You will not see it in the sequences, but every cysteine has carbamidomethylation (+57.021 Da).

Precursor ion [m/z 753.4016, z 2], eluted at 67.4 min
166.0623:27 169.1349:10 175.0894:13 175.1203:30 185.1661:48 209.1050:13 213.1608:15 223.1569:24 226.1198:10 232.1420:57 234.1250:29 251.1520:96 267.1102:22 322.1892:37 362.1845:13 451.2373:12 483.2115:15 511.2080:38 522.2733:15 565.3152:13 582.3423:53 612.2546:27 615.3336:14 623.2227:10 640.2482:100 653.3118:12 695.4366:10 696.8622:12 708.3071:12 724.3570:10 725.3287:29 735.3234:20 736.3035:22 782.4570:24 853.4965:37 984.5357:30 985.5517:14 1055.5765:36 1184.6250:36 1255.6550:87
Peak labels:
y1: 175.1203
y5: 582.3423
y7: 782.4570
y8: 853.4965
y9: 984.5357
y10: 1055.5765
y11: 1184.6250
y12: 1255.6550
y13^2+: 696.8622
b2: 251.1520
b3: 322.1892
b4: 451.2373
b5: 522.2733
b6: 653.3118
b7: 724.3570
y5-NH3: 565.3152
a2: 223.1569
internal HA: 209.1050
Peptide call: LHAEAMASLPPNVR
Confidence: secure
Modified residues: none; Matched intensity: 51%; Protein match: Nucleosome assembly protein (692892, A0A8R2DN66); Protein positions: 114-127; Stretches of unproven order: S8-L9, P10-V13

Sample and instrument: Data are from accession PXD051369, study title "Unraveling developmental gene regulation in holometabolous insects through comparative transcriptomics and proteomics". Taxon: Bombyx mori. Recorded for this sample: material: whole animal; time: egg, freshly laid (white); stage: egg. The protein sample was treated with trypsin for digestion. MS instrument: Orbitrap Exploris 480 | fragmentation: HCD.